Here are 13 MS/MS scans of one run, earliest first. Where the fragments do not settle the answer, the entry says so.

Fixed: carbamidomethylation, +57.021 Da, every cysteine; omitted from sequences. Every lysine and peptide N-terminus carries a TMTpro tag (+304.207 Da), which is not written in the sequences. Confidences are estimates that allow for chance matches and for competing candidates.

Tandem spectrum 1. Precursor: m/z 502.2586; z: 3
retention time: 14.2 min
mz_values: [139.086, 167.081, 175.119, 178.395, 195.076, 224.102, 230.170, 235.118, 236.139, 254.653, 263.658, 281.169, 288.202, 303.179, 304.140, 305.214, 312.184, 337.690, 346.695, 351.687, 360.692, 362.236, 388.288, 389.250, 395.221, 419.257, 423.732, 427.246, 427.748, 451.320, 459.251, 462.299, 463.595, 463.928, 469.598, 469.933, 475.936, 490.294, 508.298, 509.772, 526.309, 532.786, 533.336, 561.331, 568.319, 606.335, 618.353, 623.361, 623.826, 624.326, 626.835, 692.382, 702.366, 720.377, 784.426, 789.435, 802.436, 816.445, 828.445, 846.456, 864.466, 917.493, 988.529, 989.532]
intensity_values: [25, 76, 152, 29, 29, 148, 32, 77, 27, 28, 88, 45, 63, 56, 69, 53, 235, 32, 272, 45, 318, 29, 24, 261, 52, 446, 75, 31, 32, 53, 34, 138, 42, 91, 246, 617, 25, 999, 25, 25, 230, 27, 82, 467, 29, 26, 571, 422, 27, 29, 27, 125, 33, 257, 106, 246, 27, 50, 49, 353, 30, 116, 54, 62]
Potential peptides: no reliable match

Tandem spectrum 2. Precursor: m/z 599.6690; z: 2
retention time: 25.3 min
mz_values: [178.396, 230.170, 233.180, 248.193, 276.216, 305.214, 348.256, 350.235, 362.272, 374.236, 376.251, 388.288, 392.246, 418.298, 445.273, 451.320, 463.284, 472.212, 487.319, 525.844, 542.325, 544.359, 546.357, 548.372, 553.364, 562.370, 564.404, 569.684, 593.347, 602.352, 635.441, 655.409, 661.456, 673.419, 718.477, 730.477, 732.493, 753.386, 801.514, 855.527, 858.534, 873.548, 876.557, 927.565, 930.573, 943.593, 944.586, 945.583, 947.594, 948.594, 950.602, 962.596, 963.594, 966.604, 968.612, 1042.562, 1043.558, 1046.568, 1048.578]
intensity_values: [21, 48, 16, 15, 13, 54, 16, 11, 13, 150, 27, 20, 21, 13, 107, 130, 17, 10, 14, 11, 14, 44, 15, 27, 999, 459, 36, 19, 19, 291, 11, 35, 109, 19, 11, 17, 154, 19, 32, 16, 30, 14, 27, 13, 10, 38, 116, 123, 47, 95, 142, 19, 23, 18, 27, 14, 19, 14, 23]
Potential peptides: unidentified

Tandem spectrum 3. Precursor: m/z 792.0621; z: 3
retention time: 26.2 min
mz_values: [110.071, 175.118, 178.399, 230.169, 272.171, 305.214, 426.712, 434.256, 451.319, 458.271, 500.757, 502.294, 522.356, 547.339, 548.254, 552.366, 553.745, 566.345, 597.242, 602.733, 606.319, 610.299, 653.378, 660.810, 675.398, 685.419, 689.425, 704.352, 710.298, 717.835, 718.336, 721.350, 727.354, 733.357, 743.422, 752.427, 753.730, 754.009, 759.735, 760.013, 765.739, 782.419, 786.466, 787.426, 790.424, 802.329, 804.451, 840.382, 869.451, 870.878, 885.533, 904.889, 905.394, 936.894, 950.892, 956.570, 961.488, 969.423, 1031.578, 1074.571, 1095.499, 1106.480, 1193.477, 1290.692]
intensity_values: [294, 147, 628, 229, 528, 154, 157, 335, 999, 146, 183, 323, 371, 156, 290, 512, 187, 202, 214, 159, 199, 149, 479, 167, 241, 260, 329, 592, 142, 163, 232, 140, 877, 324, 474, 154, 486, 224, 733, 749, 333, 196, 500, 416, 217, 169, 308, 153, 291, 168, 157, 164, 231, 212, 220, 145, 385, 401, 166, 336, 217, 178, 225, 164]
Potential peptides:
1. QS[Phospho]PHDEDPQAVTYAK (probable, 90%)
Modifications: phosphorylation on S2
Formula: C88[13C]14H159N22[15N]4O36P
Intensity explained: 22%
Explained peaks:
imm. H: 110.071
whole tag: 305.214
y1: 451.319
b2-H3PO4: 502.294
y2: 522.356
b7-H3PO4 2+: 548.254
b7 2+: 597.242
b9-H3PO4 2+: 660.810
y3: 685.419
y4: 786.466
y5: 885.533
y6: 956.570
b7-H3PO4: 1095.499
b7: 1193.477

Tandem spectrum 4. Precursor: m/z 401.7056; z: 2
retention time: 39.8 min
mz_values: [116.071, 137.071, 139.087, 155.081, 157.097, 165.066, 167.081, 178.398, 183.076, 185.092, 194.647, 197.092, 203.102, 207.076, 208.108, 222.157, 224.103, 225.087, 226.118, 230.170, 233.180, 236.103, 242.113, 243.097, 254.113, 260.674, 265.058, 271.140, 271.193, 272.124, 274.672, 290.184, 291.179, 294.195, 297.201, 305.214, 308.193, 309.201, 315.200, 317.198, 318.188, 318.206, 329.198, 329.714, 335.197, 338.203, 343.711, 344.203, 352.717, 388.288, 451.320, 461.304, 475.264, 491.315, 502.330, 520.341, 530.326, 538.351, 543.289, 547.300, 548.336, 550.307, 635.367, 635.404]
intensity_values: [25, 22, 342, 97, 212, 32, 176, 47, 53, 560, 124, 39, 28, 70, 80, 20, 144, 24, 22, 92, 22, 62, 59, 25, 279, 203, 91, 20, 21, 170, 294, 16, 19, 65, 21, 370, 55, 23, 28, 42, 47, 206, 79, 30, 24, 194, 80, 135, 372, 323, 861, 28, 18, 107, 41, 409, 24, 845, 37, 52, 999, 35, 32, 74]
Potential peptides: not identified

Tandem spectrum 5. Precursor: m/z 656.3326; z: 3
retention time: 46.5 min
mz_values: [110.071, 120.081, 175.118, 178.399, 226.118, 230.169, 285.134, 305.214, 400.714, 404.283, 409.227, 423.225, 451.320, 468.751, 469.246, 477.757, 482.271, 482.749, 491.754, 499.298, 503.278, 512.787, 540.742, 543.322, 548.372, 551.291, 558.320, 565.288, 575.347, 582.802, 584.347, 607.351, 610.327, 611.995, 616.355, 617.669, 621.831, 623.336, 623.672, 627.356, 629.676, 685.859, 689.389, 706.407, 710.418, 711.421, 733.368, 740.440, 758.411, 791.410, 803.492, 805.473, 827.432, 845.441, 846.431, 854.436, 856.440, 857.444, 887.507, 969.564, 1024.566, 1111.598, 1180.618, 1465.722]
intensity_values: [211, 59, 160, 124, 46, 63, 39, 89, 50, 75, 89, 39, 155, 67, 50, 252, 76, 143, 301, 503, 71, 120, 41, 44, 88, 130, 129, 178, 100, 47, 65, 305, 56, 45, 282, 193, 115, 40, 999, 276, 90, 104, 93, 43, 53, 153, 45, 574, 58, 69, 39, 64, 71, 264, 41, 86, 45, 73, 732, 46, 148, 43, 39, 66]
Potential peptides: unidentified

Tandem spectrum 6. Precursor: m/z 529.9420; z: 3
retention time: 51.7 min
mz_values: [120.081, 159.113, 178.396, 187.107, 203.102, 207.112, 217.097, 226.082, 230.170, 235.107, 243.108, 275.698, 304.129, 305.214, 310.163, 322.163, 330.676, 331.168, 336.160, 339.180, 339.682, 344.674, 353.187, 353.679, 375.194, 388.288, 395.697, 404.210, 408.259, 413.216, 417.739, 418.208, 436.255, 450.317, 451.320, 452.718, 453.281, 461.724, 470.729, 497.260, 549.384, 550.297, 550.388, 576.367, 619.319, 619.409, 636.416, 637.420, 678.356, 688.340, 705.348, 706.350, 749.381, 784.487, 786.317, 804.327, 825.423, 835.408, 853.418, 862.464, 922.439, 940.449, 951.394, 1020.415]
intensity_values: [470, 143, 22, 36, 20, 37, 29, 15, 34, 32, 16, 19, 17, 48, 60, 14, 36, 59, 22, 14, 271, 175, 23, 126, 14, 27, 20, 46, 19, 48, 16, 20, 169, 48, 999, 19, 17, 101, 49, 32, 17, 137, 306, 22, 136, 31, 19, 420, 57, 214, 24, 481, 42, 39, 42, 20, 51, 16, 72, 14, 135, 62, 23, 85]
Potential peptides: no reliable match

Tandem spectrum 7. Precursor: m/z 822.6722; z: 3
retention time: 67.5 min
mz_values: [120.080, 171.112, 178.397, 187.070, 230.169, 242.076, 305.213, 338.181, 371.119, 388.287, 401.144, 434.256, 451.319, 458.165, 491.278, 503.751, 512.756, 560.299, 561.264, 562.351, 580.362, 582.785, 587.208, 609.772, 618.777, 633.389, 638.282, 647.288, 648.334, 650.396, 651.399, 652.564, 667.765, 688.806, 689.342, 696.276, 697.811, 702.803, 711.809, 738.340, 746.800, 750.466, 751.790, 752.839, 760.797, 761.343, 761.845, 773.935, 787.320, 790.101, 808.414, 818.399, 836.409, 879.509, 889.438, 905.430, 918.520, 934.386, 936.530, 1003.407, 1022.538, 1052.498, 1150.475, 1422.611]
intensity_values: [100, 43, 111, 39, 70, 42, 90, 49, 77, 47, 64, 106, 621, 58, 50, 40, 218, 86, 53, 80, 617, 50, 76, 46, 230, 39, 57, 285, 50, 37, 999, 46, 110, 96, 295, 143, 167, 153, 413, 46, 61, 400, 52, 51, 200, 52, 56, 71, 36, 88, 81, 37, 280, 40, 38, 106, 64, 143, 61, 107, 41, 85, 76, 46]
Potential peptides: unidentified

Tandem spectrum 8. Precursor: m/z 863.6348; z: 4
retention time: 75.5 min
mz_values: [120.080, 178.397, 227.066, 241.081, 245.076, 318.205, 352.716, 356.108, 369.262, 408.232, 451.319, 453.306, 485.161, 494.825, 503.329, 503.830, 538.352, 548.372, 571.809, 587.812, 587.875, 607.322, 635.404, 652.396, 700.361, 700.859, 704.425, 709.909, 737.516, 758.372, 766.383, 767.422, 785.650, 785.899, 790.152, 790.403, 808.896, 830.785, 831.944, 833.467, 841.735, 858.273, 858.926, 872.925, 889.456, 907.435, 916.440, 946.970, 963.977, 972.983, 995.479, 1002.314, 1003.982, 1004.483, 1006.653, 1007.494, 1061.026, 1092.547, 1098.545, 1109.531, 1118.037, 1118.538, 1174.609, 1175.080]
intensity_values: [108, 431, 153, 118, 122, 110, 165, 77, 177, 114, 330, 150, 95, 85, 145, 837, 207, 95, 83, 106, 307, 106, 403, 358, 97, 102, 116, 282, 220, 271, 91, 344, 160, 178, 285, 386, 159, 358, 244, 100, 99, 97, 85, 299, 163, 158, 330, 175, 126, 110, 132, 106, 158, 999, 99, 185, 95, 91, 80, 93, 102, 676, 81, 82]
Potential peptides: unidentified

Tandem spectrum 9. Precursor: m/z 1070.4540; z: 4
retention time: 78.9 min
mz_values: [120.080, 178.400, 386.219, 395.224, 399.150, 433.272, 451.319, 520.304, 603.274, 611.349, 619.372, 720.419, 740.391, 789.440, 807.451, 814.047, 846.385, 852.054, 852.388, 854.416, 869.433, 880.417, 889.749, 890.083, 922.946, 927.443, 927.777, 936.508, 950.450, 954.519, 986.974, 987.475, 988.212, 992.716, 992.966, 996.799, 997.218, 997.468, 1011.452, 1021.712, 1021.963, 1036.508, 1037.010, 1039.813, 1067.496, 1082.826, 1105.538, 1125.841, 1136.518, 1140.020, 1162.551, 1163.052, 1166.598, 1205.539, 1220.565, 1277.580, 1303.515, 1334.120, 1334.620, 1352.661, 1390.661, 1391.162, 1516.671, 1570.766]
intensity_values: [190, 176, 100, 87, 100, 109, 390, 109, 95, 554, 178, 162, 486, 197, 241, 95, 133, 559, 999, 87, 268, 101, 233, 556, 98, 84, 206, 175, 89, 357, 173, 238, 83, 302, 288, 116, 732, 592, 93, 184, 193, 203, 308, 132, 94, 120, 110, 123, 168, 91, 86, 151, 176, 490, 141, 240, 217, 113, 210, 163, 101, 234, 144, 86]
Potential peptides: no reliable match

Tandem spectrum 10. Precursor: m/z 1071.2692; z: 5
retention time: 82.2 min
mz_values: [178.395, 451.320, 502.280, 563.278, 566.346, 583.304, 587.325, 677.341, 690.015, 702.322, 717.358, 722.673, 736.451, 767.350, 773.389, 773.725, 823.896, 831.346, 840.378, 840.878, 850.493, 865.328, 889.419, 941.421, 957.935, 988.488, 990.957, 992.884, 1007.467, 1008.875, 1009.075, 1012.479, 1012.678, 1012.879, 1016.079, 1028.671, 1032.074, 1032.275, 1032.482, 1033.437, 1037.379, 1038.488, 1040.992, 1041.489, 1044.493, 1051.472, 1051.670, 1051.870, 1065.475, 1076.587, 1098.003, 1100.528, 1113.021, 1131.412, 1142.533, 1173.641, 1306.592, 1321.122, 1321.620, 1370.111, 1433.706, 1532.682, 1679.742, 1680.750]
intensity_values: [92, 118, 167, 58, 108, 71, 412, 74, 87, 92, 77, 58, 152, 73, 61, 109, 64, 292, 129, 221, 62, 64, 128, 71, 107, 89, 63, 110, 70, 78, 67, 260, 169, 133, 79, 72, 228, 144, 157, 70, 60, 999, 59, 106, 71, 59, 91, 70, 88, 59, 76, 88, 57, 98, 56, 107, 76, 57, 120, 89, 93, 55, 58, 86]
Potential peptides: no reliable match

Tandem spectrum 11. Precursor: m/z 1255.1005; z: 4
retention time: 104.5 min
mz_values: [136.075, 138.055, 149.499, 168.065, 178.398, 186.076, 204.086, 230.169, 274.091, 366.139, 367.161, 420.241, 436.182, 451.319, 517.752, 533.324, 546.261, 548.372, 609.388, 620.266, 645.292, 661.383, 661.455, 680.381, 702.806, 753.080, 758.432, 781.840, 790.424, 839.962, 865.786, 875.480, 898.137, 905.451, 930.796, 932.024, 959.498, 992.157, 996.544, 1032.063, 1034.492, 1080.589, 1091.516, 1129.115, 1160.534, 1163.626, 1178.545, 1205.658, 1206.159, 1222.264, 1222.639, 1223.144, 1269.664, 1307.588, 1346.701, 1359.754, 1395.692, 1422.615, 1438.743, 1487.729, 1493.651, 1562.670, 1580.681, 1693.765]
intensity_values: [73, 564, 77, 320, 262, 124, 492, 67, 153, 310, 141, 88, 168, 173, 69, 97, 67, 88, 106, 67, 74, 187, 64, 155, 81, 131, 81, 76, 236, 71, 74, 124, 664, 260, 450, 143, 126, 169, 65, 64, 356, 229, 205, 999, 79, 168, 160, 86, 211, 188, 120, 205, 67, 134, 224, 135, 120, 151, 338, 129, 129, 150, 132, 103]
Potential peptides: no confident match

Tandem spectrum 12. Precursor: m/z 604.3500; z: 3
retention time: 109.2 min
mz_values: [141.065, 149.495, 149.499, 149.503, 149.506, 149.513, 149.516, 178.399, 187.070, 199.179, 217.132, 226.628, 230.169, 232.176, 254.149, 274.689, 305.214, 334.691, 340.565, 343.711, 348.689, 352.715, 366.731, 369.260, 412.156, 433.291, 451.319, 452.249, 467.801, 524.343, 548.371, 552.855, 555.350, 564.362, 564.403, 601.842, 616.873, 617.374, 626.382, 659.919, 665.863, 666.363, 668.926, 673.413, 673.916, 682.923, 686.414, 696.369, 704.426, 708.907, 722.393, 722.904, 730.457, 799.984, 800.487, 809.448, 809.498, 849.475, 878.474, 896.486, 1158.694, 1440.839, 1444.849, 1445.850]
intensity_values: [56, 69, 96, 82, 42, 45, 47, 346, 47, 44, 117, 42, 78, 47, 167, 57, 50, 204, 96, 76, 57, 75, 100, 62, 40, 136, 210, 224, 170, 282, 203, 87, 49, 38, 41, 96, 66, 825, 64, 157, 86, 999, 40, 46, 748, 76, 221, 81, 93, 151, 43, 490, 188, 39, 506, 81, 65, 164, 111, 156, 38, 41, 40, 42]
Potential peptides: no reliable match

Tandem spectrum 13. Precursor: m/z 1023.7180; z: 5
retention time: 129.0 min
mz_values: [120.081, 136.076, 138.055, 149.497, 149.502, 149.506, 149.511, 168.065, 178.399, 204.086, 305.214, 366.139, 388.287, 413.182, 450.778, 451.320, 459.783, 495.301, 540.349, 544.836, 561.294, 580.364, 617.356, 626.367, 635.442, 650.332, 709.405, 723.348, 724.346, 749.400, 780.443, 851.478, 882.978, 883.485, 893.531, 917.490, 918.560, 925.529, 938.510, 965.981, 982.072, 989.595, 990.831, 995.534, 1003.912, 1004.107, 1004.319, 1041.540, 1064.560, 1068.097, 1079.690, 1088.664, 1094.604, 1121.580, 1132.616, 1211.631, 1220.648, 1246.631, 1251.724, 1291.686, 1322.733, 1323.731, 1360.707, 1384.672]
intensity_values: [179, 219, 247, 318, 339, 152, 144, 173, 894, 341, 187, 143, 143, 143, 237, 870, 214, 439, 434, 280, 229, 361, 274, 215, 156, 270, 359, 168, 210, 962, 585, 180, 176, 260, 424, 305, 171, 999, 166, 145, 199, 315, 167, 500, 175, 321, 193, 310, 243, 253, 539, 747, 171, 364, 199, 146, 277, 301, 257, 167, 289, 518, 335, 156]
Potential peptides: no peptide assigned

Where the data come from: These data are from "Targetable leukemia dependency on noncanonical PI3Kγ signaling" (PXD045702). Sample species: Homo sapiens. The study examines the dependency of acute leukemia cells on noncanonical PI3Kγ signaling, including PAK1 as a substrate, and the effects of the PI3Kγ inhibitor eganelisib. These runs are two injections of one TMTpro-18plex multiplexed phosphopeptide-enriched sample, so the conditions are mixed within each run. The sample: extract: phosphopeptide enrichment (Fe-NTA). Peptides were produced with trypsin as the protease. Fragmentation: HCD; instrument: Orbitrap Fusion Lumos.